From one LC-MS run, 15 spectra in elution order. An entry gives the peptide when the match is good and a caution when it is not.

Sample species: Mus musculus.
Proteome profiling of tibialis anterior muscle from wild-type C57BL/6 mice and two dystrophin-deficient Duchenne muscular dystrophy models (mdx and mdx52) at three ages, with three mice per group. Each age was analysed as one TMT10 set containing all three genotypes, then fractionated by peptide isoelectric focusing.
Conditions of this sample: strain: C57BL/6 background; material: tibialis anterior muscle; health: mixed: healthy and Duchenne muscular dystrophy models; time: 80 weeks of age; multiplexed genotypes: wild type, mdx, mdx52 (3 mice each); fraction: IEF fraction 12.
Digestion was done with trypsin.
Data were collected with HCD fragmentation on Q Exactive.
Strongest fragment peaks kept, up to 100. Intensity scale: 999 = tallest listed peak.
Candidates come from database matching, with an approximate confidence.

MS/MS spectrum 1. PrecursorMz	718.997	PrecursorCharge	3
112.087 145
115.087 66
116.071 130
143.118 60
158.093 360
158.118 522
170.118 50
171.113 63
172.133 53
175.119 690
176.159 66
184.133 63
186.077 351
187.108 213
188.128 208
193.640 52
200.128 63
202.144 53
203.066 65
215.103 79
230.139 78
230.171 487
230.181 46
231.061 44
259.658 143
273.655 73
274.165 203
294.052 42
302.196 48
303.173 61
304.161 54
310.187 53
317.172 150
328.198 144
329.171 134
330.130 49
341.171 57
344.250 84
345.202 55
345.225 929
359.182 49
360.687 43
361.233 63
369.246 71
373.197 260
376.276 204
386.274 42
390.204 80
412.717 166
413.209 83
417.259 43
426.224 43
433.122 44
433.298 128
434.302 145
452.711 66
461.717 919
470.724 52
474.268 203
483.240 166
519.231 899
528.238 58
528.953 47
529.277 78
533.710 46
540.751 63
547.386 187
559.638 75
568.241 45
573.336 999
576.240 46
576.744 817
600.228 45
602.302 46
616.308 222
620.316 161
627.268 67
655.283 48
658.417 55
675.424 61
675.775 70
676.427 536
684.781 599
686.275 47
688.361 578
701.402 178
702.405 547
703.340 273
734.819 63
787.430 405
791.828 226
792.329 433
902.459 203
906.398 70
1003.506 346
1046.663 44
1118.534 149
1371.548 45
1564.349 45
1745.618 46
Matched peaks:
175.119  y1
345.225  y3
474.268  y4
573.336  y5
688.361  y6
787.430  y7
902.459  y8
1003.506  y9
1118.534  y10
386.274  b1
193.640  b1(2+)
273.655  b2(2+)
317.172  b3(2+)
360.687  b4(2+)
461.717  b6(2+)
519.231  b7(2+)
576.744  b8(2+)
627.268  b9(2+)
684.781  b10(2+)
791.828  b12(2+)
158.093  y1-17
328.198  y3-17
529.277  b2-17
616.308  b3-17
703.340  b4-17
452.711  b6-18(2+)
675.775  b10-18(2+)
143.118  internal-GL-28
171.113  internal-GL
187.108  internal-DV-28
203.066  internal-SD
215.103  internal-DV
231.061  internal-DD
330.130  internal-DVD
433.122  internal-SDDD
112.087  R-17 immonium
230.171  whole tag
Leading candidate: [+229.1629]-RC[+57.0215]SSSDDDTDVDVEGLR, 0.99

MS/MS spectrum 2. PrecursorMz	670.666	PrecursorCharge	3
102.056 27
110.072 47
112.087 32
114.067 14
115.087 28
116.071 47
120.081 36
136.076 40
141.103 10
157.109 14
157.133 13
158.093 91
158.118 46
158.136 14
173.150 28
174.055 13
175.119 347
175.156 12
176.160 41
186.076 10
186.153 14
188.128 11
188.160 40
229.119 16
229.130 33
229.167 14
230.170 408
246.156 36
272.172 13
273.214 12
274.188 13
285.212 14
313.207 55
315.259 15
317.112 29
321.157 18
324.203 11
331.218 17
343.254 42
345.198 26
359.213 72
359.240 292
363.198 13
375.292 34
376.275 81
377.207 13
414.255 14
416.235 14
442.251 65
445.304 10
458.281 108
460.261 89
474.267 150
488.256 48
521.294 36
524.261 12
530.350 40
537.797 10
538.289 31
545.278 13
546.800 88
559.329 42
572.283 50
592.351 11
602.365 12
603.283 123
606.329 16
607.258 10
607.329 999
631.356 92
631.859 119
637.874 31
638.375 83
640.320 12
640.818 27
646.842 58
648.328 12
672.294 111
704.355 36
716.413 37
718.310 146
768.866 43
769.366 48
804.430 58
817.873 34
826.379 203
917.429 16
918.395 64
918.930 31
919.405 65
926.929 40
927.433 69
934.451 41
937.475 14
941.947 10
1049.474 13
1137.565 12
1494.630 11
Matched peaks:
175.119  y1
246.156  y2
359.240  y3
474.267  y4
646.842  y8(2+)
704.355  y9(2+)
359.213  b1
488.256  b2
603.283  b3
718.310  b4
538.289  b5(2+)
768.866  b8(2+)
826.379  b9(2+)
157.109  y1-18
158.093  y1-17
229.130  y2-17
918.395  y7-17
817.873  b9-17(2+)
331.218  a1
460.261  a2
102.056  E immonium
112.087  R-17 immonium
230.170  whole tag
769.366  b8(2+) M+1
919.405  y7-17 M+1
Leading candidate: [+229.1629]-EEDDK[+229.1629]W[+31.9898]QDDLAR, 0.85

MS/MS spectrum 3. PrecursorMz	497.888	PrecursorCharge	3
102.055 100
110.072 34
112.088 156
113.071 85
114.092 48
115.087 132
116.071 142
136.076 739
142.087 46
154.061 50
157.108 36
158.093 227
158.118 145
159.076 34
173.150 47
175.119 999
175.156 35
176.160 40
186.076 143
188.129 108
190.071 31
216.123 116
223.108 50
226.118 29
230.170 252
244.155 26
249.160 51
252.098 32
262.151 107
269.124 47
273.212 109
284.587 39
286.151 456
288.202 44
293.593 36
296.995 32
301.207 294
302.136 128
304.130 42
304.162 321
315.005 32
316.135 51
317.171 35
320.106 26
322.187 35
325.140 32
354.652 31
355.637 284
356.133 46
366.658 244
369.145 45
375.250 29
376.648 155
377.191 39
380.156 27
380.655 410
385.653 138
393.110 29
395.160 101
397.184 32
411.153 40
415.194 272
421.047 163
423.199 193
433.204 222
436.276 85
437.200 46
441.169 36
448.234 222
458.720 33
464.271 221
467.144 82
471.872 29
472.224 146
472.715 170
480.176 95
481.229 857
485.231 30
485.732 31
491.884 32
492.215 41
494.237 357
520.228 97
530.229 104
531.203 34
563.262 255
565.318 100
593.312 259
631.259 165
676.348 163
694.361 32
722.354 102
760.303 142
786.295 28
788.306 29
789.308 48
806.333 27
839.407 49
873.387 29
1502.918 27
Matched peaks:
175.119  y1
304.162  y2
433.204  y3
301.207  b1
464.271  b2
631.259  b3
760.303  b4
873.387  b5
157.108  y1-18
158.093  y1-17
286.151  y2-18
415.194  y3-18
531.203  y4-17
273.212  a1
436.276  a2
491.884  prec-18(3+)
492.215  prec-17(3+)
102.055  E immonium
112.088  R-17 immonium
136.076  Y immonium
230.170  whole tag
Leading candidate: [+229.1629]-AYEEIADEER with a calcium ion in place of two protons (+37.947 Da); the site is not settled, 0.90

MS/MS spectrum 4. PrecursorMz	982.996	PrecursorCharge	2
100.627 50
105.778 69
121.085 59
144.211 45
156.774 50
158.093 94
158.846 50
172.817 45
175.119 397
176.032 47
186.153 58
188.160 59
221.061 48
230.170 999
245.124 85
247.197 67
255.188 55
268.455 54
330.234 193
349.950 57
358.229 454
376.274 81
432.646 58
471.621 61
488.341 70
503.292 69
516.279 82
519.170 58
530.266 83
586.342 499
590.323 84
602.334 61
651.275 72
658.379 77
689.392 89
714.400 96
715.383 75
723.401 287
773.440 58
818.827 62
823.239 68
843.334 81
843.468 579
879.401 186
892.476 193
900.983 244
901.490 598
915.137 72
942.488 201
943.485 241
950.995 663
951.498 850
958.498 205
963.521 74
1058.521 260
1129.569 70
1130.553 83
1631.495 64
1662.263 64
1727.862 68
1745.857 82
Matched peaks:
175.119  y1
503.292  y4
590.323  y5
689.392  y6
358.229  b1
586.342  b3
715.383  b4
943.485  b5
1058.521  b6
1129.569  b7
158.093  y1-17
245.124  y2-17
843.468  y8-64
958.498  y9-64
330.234  a1
950.995  prec-64(2+)
230.170  whole tag
951.498  prec-64(2+) M+1
Leading candidate: [+229.1629]-QLDEK[+100.0160]DAM[+15.9949]VSQLSR, 0.90

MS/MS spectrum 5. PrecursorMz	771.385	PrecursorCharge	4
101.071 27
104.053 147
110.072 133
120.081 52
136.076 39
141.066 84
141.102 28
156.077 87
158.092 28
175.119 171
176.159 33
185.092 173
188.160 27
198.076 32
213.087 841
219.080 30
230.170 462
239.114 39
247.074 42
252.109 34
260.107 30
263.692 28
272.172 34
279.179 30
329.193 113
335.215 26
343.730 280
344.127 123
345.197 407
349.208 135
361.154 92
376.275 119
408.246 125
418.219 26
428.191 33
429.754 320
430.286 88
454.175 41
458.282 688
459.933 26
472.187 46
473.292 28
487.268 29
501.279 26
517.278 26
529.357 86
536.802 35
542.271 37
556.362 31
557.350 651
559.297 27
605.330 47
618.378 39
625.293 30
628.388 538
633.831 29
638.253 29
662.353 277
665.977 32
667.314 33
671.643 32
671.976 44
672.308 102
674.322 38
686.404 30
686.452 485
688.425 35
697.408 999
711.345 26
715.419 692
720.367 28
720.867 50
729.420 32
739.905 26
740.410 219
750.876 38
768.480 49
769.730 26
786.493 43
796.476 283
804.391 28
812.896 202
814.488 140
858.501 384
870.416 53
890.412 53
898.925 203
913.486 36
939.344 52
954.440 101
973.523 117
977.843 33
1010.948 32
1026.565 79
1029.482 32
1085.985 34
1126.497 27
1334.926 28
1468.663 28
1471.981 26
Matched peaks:
175.119  y1
272.172  y2
329.193  y3
686.452  y4
343.730  y4(2+)
858.501  y6
429.754  y6(2+)
973.523  y7
487.268  y7(2+)
536.802  y8(2+)
605.330  y9(2+)
662.353  y10(2+)
812.896  y13(2+)
542.271  y13(3+)
870.416  y14(2+)
898.925  y15(2+)
1085.985  y18(2+)
345.197  b1
458.282  b2
557.350  b3
628.388  b4
715.419  b5
814.488  b6
1026.565  b8
158.092  y1-17
335.215  y4-17(2+)
804.391  y13-17(2+)
890.412  y15-17(2+)
954.440  y16-17(2+)
697.408  b5-18
796.476  b6-18
430.286  a2
529.357  a3
786.493  a6
185.092  internal-PD-28
213.087  internal-PD
219.080  internal-DM-28
247.074  internal-DM
252.109  internal-NH
260.107  internal-MQ
344.127  internal-PDM
472.187  internal-PDMQ
473.292  internal-DK[+229.1629]
101.071  Q immonium
104.053  M immonium
110.072  H immonium
230.170  whole tag
Leading candidate: [+229.1629]-DLVASVPDMQGDGEDNHVDGDK[+229.1629]GPR at M+1, 0.90

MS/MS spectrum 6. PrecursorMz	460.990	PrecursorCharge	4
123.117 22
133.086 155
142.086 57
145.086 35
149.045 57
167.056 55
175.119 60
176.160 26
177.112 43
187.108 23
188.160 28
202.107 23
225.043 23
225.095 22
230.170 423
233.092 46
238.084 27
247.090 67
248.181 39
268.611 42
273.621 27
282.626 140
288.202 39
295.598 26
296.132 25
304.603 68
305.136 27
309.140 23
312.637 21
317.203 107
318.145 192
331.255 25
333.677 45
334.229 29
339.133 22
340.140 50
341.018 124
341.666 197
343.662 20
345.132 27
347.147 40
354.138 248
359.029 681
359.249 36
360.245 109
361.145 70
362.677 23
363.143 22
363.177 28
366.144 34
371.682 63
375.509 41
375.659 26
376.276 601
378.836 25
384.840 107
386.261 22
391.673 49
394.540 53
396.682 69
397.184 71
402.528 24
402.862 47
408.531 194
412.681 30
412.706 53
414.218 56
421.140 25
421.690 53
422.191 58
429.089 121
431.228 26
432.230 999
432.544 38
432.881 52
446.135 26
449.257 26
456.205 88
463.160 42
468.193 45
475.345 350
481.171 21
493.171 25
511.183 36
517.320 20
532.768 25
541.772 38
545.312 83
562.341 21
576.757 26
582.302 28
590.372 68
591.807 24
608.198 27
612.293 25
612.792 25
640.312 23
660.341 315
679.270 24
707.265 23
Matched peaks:
376.276  y1
475.345  y2
541.772  y8(2+)
317.203  b1
432.230  b2
545.312  b3
660.341  b4
359.249  y1-17
412.706  y5-17(2+)
532.768  y8-18(2+)
582.302  y9-18(2+)
640.312  y10-17(2+)
414.218  b2-18
517.320  a3
230.170  whole tag
Leading candidate: [+229.1629]-SDIDVSGPNVDVK[+229.1629] + a calcium ion in place of two protons (+37.947 Da) (site open), 0.90

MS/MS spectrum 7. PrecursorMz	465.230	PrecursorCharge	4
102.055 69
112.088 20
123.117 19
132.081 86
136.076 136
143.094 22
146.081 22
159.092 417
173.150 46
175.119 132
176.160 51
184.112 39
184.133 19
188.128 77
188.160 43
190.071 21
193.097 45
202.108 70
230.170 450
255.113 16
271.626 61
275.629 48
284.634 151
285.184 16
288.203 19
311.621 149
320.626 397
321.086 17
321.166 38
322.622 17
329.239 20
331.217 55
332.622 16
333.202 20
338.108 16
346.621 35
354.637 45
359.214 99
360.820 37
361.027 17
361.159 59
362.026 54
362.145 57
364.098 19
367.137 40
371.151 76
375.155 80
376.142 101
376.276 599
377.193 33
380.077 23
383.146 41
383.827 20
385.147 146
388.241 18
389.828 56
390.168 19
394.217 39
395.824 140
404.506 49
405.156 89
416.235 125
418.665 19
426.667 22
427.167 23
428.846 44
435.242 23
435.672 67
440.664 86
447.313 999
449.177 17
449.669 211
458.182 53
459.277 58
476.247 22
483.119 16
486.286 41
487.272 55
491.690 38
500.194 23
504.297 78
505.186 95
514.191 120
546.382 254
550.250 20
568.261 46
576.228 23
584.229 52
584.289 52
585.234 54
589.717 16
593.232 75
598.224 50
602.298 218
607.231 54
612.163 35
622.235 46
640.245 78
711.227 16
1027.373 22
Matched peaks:
376.276  y1
447.313  y2
546.382  y3
359.214  b1
416.235  b2
487.272  b3
640.245  b4
1027.373  b7
622.235  b4-18
331.217  a1
388.241  a2
459.277  a3
102.055  E immonium
159.092  W immonium
230.170  whole tag
Leading candidate: [+229.1629]-EGADEEEWVVAK[+229.1629] plus a calcium ion in place of two protons (+37.947 Da), site not determined, 0.90

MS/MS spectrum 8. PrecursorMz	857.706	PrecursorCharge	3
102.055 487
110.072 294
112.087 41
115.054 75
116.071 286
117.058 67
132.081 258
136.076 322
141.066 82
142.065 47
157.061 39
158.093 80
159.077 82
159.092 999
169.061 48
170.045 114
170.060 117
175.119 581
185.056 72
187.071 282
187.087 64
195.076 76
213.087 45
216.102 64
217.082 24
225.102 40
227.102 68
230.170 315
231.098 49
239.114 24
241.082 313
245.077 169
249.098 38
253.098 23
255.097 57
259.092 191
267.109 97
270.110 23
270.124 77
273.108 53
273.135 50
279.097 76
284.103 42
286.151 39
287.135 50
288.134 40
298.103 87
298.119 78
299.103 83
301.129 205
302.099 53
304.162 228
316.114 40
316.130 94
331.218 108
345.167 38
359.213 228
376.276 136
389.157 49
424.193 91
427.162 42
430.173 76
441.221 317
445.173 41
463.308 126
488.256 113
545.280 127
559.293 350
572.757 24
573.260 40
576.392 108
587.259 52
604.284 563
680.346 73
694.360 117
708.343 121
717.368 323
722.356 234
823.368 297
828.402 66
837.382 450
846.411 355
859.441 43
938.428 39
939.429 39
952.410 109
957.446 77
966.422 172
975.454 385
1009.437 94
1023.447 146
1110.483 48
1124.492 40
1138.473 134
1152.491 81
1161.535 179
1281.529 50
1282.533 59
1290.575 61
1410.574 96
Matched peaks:
175.119  y1
304.162  y2
441.221  y3
604.284  y4
717.368  y5
846.411  y6
975.454  y7
1161.535  y8
1290.575  y9
359.213  b1
488.256  b2
545.280  b3
708.343  b4
823.368  b5
966.422  b6
1023.447  b7
1152.491  b8
1281.529  b9
1410.574  b10
158.093  y1-17
286.151  y2-18
287.135  y2-17
424.193  y3-17
587.259  y4-17
828.402  y6-18
957.446  y7-18
572.757  y8-17(2+)
331.218  a1
680.346  a4
938.428  a6
1124.492  a8
159.077  internal-EG-28
169.061  internal-EG-18
187.071  internal-EG
231.098  internal-DE[+14.0157]-28
239.114  internal-HE-28
241.082  internal-DE[+14.0157]-18
249.098  internal-HE-18
259.092  internal-DE[+14.0157]
267.109  internal-HE
273.135  internal-YH-28
279.097  internal-YD
288.134  internal-EW-28
298.103  internal-DE[+14.0157]G-18
298.119  internal-EW-18
301.129  internal-YH
316.114  internal-DE[+14.0157]G
316.130  internal-EW
427.162  internal-EEW-18
430.173  internal-YHE
445.173  internal-EEW
102.055  E immonium
110.072  H immonium
112.087  R-17 immonium
136.076  Y immonium
159.092  W immonium
230.170  whole tag
939.429  a6 M+1
1282.533  b9 M+1
Leading candidate: [+229.1629]-EEGYDE[+14.0157]GEEEWEEIYHER, 0.35; [+229.1629]-EEGYDEGEE[+14.0157]EWEEIYHER, 0.15; [+229.1629]-EEGYD[+14.0157]EGEEEWEEIYHER, 0.15; [+229.1629]-EEGYDEGE[+14.0157]EEWEEIYHER, 0.10
The site of the modification is ambiguous.

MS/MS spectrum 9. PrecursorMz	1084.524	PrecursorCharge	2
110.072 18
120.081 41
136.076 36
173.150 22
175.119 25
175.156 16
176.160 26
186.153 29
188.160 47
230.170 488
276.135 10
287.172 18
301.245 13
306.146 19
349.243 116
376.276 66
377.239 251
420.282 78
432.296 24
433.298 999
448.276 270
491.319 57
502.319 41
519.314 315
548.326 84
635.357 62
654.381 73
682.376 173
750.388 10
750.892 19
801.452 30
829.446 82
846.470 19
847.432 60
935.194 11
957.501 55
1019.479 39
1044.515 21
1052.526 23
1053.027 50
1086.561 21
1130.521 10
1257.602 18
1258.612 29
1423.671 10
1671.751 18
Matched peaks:
376.276  y1
433.298  y2
548.326  y3
635.357  y4
377.239  b1
448.276  b2
519.314  b3
682.376  b4
829.446  b5
957.501  b6
1257.602  b9
847.432  y6-64
1019.479  y8-64
1671.751  b13-64
349.243  a1
420.282  a2
491.319  a3
654.381  a4
801.452  a5
1052.526  prec-64(2+)
276.135  internal-FQ
306.146  internal-AAY
120.081  F immonium
136.076  Y immonium
230.170  whole tag
1053.027  prec-64(2+) M+1
Leading candidate: [+229.1629]-FAAYFQQGDM[+15.9949]ESN[+0.9840]GK[+229.1629], 0.99

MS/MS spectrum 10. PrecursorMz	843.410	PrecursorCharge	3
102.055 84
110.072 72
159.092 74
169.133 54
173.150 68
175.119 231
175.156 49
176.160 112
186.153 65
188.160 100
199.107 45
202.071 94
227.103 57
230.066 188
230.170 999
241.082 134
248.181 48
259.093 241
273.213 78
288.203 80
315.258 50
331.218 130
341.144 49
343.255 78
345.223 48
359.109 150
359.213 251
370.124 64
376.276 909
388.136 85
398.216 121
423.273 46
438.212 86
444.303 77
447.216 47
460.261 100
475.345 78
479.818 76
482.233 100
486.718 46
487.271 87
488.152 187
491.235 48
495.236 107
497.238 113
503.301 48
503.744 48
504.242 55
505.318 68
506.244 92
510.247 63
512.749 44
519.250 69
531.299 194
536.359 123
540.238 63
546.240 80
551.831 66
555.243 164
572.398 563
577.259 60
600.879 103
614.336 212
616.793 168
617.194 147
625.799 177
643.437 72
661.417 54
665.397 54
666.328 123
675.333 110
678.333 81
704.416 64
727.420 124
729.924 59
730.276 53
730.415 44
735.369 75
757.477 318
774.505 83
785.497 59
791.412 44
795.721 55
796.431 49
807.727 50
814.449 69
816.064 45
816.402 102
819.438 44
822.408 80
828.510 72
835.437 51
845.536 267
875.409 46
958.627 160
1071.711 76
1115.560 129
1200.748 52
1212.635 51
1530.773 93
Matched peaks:
376.276  y1
475.345  y2
572.398  y3
643.437  y4
757.477  y6
625.799  y10(2+)
675.333  y11(2+)
359.213  b1
460.261  b2
531.299  b3
678.333  b4
791.412  b5
447.216  y7-17(2+)
504.242  y8-17(2+)
616.793  y10-18(2+)
666.328  y11-18(2+)
614.336  b4-64
727.420  b5-64
814.449  b6-64
1115.560  b8-64
331.218  a1
503.301  a3
341.144  internal-PEN
102.055  E immonium
159.092  W immonium
230.170  whole tag
Leading candidate: [+229.1629]-ETAM[+15.9949]LSWDVPENDGGAPVK[+229.1629] + a potassium ion in place of a proton (+37.956 Da) (site open), 0.90

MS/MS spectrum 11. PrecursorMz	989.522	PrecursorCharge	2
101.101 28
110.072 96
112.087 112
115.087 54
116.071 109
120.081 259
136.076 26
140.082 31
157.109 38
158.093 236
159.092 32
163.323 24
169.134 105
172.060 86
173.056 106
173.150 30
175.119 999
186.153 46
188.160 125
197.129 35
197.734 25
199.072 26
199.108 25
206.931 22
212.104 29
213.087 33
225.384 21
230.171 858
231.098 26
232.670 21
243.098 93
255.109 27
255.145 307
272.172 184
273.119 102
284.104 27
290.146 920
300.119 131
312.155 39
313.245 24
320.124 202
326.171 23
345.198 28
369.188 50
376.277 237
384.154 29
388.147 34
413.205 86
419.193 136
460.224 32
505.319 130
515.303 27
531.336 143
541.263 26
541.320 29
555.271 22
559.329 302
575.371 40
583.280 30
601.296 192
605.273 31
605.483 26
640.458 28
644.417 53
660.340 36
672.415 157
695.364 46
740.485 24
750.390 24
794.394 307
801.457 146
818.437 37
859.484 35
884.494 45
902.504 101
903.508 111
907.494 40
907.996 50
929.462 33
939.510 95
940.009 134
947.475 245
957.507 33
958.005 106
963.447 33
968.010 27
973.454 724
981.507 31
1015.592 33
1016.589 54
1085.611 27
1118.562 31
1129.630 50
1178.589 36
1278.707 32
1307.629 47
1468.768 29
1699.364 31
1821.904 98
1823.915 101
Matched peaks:
175.119  y1
290.146  y2
601.296  y5
963.447  y8
559.329  b2
672.415  b3
801.457  b4
902.504  b5
1015.592  b6
1129.630  b7
157.109  y1-18
158.093  y1-17
273.119  y2-17
388.147  y3-17
583.280  y5-18
541.320  b2-18
884.494  b5-18
531.336  a2
644.417  a3
312.155  internal-PVD
413.205  internal-TPVD
112.087  R-17 immonium
120.081  F immonium
230.171  whole tag
903.508  b5 M+1
Leading candidate: [+229.1629]-TK[+100.0160]IETLNFTPVDDR, 0.90

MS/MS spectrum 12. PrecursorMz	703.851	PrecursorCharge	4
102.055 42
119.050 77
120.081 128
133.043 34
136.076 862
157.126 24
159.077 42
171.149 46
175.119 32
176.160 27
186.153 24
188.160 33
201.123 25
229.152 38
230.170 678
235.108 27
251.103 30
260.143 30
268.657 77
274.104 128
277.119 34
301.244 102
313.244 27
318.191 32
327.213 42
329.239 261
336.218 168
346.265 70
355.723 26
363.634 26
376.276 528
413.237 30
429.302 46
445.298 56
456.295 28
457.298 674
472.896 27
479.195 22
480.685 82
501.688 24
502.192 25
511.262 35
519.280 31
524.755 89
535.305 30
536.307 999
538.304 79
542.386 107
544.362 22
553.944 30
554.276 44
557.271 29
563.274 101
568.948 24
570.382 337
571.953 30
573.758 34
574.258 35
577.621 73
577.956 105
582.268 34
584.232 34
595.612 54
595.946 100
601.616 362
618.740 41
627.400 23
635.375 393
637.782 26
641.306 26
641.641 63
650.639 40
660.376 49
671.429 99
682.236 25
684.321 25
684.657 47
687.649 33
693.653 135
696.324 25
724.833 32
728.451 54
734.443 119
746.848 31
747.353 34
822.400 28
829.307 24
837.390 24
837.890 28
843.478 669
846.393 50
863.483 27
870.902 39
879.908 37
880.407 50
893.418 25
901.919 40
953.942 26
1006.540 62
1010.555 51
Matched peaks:
376.276  y1
536.307  y2
268.657  y2(2+)
635.375  y3
318.191  y3(2+)
734.443  y4
863.483  y5
1010.555  y6
582.268  y7(2+)
696.324  y9(2+)
746.848  y10(2+)
329.239  b1
457.298  b2
570.382  b3
671.429  b4
728.451  b5
843.478  b6
1006.540  b7
519.280  y2-17
260.143  y2-17(2+)
573.758  y7-17(2+)
637.782  y8-18(2+)
301.244  a1
429.302  a2
542.386  a3
159.077  internal-TG
201.123  internal-VT
235.108  internal-YA
274.104  internal-TGD
277.119  internal-FE
102.055  E immonium
120.081  F immonium
133.043  C(cam) immonium
136.076  Y immonium
230.170  whole tag
574.258  y7-17(2+) M+1
747.353  y10(2+) M+1
Leading candidate: [+229.1629]-VQITGDYASGVTVEDFEVVC[+57.0215]K[+229.1629] with a calcium ion in place of two protons (+37.947 Da) (unlocalised), 0.90

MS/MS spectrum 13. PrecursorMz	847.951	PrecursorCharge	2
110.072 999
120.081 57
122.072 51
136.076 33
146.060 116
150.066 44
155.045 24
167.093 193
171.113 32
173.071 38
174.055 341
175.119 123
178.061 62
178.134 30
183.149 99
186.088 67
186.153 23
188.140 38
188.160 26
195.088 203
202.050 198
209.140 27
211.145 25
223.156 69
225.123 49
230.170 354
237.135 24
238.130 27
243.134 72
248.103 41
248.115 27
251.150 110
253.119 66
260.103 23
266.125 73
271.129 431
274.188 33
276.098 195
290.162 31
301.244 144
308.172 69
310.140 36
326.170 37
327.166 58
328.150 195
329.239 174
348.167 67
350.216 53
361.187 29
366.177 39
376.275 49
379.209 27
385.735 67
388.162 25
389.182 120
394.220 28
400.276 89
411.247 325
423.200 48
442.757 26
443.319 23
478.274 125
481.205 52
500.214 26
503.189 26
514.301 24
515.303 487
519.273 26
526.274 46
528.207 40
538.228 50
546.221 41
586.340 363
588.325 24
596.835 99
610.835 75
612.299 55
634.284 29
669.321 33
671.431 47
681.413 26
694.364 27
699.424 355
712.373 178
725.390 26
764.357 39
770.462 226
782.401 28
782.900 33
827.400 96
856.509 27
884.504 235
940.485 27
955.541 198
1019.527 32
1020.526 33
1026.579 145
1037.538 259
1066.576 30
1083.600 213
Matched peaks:
612.299  y5
669.321  y6
329.239  b1
400.276  b2
515.303  b3
586.340  b4
699.424  b5
770.462  b6
884.504  b7
955.541  b8
1026.579  b9
1083.600  b10
610.835  b11(2+)
782.401  b14(2+)
681.413  b5-18
1066.576  b10-17
301.244  a1
671.431  a5
856.509  a7
266.125  internal-AGH
308.172  internal-GHL
366.177  internal-HLD
379.209  internal-AGHL
423.200  internal-GHLD
481.205  internal-HLDD
110.072  H immonium
230.170  whole tag
782.900  b14(2+) M+1
Leading candidate: [+229.1629]-VADALANAAGHLDDL, 0.99

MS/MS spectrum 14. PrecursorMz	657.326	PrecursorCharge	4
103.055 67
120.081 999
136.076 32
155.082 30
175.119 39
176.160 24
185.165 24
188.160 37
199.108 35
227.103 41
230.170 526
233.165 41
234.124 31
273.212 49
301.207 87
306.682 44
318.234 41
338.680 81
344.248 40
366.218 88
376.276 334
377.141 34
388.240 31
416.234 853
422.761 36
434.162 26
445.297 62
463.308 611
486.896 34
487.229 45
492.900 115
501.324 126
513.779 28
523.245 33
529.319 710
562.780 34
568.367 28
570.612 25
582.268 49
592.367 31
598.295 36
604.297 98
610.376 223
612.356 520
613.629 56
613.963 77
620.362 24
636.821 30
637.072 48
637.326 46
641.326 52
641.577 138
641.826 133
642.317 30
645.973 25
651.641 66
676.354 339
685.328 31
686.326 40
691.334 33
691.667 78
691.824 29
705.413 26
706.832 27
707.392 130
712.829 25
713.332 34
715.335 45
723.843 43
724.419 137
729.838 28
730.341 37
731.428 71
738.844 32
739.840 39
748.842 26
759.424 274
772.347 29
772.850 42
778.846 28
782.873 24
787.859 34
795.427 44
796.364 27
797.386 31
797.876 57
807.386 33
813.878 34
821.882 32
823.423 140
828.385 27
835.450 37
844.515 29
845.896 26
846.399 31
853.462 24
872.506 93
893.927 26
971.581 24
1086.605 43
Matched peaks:
376.276  y1
463.308  y2
610.376  y3
724.419  y4
523.245  y7(2+)
738.844  y12(2+)
796.364  y13(2+)
845.896  y14(2+)
301.207  b1
416.234  b2
529.319  b3
676.354  b4
823.423  b5
445.297  y2-18
592.367  y3-18
707.392  y4-17
686.326  y11-18(2+)
729.838  y12-18(2+)
893.927  y15-17(2+)
612.356  b4-64
759.424  b5-64
872.506  b6-64
971.581  b7-64
1086.605  b8-64
273.212  a1
388.240  a2
501.324  a3
795.427  a5
641.326  prec-64(4+)
155.082  internal-GP
120.081  F immonium
230.170  whole tag
641.577  prec-64(4+) M+1
641.826  prec-64(4+) M+2
730.341  y12-18(2+) M+1
846.399  y14(2+) M+1
Leading candidate: [+229.1629]-ADIM[+15.9949]FLVDSSGSIGPENFSK[+229.1629] and a calcium ion in place of two protons (+37.947 Da), position not fixed by the fragments, 0.90

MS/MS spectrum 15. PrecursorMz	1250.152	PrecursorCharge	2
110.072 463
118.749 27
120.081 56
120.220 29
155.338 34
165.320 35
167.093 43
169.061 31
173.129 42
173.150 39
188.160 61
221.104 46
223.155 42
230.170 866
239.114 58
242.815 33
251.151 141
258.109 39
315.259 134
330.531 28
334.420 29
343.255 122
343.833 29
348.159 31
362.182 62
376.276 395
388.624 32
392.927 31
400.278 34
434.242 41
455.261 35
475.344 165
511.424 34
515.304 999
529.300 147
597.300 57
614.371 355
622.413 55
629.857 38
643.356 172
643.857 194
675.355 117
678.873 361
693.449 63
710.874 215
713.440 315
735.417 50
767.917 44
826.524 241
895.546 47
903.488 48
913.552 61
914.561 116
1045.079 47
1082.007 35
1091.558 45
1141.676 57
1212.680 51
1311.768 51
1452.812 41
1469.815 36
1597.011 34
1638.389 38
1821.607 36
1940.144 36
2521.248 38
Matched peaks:
597.300  y5
343.255  b1
400.278  b2
515.304  b3
614.371  b4
713.440  b5
826.524  b6
913.552  b7
1141.676  b9
1311.768  b11
895.546  b7-18
315.259  a1
110.072  H immonium
230.170  whole tag
Leading candidate: [+229.1629]-IGDVVLSIDGISAQGM[+15.9949]THLEAQ, 0.98